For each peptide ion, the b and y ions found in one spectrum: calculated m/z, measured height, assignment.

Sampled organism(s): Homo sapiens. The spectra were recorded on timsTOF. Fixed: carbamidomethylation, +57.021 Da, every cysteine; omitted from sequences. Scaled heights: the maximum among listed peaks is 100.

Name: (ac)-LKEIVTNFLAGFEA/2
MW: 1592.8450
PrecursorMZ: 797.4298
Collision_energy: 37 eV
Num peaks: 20
219.098 55 y2
366.166 90 y3
413.239 55 b3
423.187 100 y4
494.225 77 y5
526.324 45 b4
607.309 40 y6
625.392 86 b5
726.440 55 b6
754.377 41 y7
840.483 68 b7
868.420 57 y8
969.468 68 y9
987.551 48 b8
1068.536 32 y10
1100.635 30 b9
1171.672 39 b10
1181.620 40 y11
1228.694 71 b11
1375.762 45 b12

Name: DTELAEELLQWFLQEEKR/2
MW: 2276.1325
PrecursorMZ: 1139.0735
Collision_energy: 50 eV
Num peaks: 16
303.214 78 y2
346.124 79 b3
459.209 89 b4
530.246 82 b5
659.288 66 b6
689.358 68 y5
788.331 68 b7
802.442 50 y6
901.415 65 b8
949.510 53 y7
1014.499 38 b9
1135.589 46 y8
1142.558 32 b10
1263.648 100 y9
1328.637 32 b11
1376.732 56 y10

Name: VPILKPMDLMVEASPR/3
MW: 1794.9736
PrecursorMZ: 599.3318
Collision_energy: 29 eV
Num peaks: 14
395.200 59 y7^2
423.297 27 b4
430.241 47 y4
504.302 64 b9^2
559.283 100 y5
569.822 36 b10^2
619.356 46 b11^2
658.352 60 y6
789.392 31 y7
848.960 87 y15^2
894.512 23 b8
1007.596 32 b9
1138.636 67 b10
1245.597 28 y11

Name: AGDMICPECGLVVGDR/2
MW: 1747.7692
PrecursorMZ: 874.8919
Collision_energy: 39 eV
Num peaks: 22
244.093 52 b3
290.146 50 y2
347.167 31 y3
375.133 25 b4
446.236 42 y4
488.217 41 b5
545.304 21 y5
648.248 36 b6
658.388 30 y6
715.410 26 y7
745.301 47 b7
874.343 19 b8
875.440 27 y8
1004.483 25 y9
1034.374 27 b9
1091.396 24 b10
1101.536 100 y10
1204.479 51 b11
1261.566 56 y11
1303.548 16 b12
1402.616 23 b13
1459.638 27 b14

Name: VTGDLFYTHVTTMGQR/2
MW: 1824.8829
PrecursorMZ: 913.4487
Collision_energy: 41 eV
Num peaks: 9
486.256 25 b5
633.324 52 b6
693.335 20 y6
792.403 48 y7
796.388 66 b7
929.462 35 y8
1030.510 35 y9
1133.563 32 b10
1193.573 100 y10

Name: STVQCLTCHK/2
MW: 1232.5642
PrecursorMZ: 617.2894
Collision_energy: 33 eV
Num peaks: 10
284.172 63 y2
416.214 89 b4
545.250 77 y4
576.245 45 b5
658.334 53 y5
818.365 37 y6
946.423 100 y7
950.407 32 b8
1045.492 69 y8
1087.466 38 b9

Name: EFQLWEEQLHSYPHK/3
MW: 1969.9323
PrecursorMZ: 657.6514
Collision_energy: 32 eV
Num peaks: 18
277.118 35 b2
381.224 34 y3
384.693 31 y6^2
405.177 23 b3
518.261 32 b4
544.288 14 y4
569.786 42 y9^2
631.320 26 y5
634.307 57 y10^2
704.340 28 b5
714.333 19 b11^2
727.347 100 y11^2
768.379 36 y6
783.889 69 y12^2
847.918 39 y13^2
881.463 21 y7
1138.564 12 y9
1267.607 19 y10

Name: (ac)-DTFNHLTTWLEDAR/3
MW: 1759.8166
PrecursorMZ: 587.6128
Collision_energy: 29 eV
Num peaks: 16
246.156 40 y2
361.183 30 y3
445.722 48 y7^2
490.226 100 y4
603.310 29 y5
621.317 43 y10^2
657.263 17 b5
678.339 39 y11^2
751.873 48 y12^2
789.389 25 y6
802.397 45 y13^2
871.394 17 b7
890.437 26 y7
972.442 25 b8
1104.568 18 y9
1158.521 37 b9

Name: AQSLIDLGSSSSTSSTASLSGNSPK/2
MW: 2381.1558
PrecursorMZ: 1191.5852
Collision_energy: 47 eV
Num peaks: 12
502.262 64 y5
513.303 60 b5
589.294 100 y6
628.330 59 b6
702.378 91 y7
741.414 79 b7
789.410 84 y8
885.468 87 b9
1048.527 82 y11
1059.532 68 b11
1323.639 48 y14
1680.792 41 b18

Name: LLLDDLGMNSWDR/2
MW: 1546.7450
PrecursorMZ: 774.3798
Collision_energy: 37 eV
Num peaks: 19
227.175 91 b2
290.146 68 y2
340.259 100 b3
455.286 57 b4
476.225 97 y3
563.257 79 y4
570.313 49 b5
677.300 100 y5
683.397 39 b6
740.419 65 b7
808.341 64 y6
865.362 93 y7
871.459 43 b8
978.446 33 y8
985.502 71 b9
1093.473 27 y9
1208.500 73 y10
1321.584 22 y11
1434.668 21 y12